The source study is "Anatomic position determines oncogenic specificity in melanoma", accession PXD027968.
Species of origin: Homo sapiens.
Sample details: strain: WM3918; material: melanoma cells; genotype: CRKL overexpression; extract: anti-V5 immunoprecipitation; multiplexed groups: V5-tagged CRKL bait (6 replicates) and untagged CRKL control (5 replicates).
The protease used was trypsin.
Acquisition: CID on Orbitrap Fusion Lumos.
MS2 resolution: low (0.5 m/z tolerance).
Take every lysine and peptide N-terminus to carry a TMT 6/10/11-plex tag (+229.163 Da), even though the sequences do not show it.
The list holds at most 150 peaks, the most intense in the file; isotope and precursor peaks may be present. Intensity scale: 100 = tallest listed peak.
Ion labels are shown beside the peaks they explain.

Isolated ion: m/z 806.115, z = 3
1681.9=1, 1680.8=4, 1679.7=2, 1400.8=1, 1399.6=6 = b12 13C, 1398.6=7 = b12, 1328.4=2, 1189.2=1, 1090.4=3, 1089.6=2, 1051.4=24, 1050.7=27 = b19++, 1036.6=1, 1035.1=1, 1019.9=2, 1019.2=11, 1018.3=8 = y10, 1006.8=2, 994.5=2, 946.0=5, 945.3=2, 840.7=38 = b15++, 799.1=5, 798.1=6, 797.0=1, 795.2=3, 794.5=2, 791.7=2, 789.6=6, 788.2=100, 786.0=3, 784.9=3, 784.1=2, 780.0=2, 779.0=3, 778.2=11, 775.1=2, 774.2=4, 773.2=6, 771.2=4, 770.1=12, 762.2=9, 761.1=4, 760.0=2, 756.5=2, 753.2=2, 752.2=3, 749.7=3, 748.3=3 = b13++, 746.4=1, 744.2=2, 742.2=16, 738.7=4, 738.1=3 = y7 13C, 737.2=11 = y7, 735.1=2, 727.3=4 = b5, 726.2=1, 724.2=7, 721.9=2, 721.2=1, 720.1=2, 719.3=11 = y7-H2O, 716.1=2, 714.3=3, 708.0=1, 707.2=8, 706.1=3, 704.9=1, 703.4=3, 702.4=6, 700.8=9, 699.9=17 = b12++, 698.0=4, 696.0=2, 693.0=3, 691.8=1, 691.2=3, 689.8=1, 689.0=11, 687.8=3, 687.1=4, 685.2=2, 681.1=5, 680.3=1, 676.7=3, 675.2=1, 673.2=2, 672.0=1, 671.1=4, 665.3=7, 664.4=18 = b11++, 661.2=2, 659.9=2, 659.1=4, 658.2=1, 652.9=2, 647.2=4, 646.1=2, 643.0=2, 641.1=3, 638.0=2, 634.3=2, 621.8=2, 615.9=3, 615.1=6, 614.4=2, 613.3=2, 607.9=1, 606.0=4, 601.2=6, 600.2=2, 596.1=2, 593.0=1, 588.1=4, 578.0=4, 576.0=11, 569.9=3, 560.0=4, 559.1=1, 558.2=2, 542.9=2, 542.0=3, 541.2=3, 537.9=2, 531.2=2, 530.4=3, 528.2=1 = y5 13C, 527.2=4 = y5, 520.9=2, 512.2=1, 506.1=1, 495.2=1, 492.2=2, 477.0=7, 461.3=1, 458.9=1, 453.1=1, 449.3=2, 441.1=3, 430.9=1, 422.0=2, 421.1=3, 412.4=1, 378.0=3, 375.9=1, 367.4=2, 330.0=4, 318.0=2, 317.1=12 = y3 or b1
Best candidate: SEPALAPADFVAPLAPLPIPSN
Probability: 90%
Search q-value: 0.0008; Taxon: Homo sapiens; Residues whose order the peaks leave open: S1-L5, A6-V11, L14-A15, P16-L17, P18-I19, P20-N22